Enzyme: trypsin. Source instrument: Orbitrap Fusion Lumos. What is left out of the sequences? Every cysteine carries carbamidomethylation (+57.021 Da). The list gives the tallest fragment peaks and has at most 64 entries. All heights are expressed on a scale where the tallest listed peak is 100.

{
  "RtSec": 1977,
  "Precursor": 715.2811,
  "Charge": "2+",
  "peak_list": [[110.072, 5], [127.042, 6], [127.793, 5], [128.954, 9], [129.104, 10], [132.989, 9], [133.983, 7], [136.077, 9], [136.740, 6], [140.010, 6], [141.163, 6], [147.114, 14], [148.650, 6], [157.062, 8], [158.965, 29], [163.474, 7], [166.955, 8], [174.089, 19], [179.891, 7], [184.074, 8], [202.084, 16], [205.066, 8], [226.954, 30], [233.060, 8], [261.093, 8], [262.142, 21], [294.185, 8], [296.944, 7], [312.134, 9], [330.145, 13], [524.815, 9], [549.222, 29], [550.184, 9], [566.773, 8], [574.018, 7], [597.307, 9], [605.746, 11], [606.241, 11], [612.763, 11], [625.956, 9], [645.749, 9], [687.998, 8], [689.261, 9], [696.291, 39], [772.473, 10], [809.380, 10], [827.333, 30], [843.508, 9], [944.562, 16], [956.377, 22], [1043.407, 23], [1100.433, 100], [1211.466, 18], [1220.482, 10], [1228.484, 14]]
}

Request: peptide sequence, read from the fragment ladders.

For the precursor at m/z 715.2811 in charge state 2+, the neutral mass is 1428.548 Da.

Beginning at water plus a proton (19.018), read the y ions from the C-terminus:
y1 147.114: +128.096 = K
y2 262.142: +115.028 = D
y(n) 549.222: +287.080 = a gap, not read here
y(n) 696.291: +147.069 = F
y(n) 827.333: +131.042 = M
y(n) 956.377: +129.044 = E
y(n) 1043.407: +87.030 = S
y(n) 1100.433: +57.026 = G
y(n) 1228.484: +128.051 = Q
End of the y ladder to MH+: 201.07 = tentatively N + S, order unknown

b series, read from the N-terminus, beginning at a proton (1.007):
b2 202.084: +201.077 = tentatively N + S, order unknown
b3 330.145: +128.061 = Q

That gives (201.077 Da)QGSEMF(287.080 Da)DK; these steps do not settle the rest.

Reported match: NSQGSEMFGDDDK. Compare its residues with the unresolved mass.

NS weighs 201.075, for the gap of 201.077.
GDD weighs 287.075, for the gap of 287.080.
The peptide's calculated mass is 1428.546 Da.

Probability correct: 0.99
Marked peaks: 129.104 y1-18; 147.114 y1; 174.089 a2; 184.074 b2-18; 202.084 b2; 261.093 internal-EM; 262.142 y2; 312.134 b3-18; 330.145 b3; 549.222 y5; 605.746 y11-18^2; 606.241 y11-17^2; 696.291 y6; 827.333 y7; 956.377 y8; 1043.407 y9; 1100.433 y10; 1211.466 y11-17; 1228.484 y11